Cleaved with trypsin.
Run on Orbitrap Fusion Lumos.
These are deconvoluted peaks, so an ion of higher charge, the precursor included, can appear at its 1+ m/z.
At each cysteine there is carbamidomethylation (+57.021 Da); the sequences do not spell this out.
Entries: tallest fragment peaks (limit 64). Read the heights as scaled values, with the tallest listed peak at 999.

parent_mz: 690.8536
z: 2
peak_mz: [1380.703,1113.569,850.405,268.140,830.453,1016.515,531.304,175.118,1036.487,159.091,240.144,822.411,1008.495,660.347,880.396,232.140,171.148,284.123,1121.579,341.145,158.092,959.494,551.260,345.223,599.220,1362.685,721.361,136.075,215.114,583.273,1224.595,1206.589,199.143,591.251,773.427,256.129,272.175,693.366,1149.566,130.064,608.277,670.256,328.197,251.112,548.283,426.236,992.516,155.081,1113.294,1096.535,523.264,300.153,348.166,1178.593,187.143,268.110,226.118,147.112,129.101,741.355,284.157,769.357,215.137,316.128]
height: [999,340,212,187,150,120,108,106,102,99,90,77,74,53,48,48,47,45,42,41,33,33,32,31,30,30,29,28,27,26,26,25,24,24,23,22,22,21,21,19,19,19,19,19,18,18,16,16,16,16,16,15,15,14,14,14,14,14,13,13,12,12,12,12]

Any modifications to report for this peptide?
Yes, list cyclisation to pyroglutamate on the N-terminus.

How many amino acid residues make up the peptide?
The peptide is 12 residues long.

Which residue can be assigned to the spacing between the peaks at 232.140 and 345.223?
The observed gap, 113.083, agrees with the residue mass of leucine or isoleucine (L/I), 113.084.

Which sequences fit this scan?
#1 [-17.0265]-QSHGKSLEWIGR (high)

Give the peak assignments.
y1-NH3 158.09; Imm-W 159.09; y1 175.12; y2-NH3 215.11; y2 232.14; y3-NH3 328.20; y3 345.22; y4 531.30; b6-NH3 591.25; b6 608.28; y5 660.35; a7 693.37; b7 721.36; y6 773.43; a8 822.41; b8 850.41; b9 1036.49; a10 1121.58; b10 1149.57; a11 1178.59; b11 1206.59; precursor 1380.70

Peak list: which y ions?
y1, y2, y3, y4, y5 and y6.

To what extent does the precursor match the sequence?
Expected m/z 690.8546; deviation -1.4 ppm.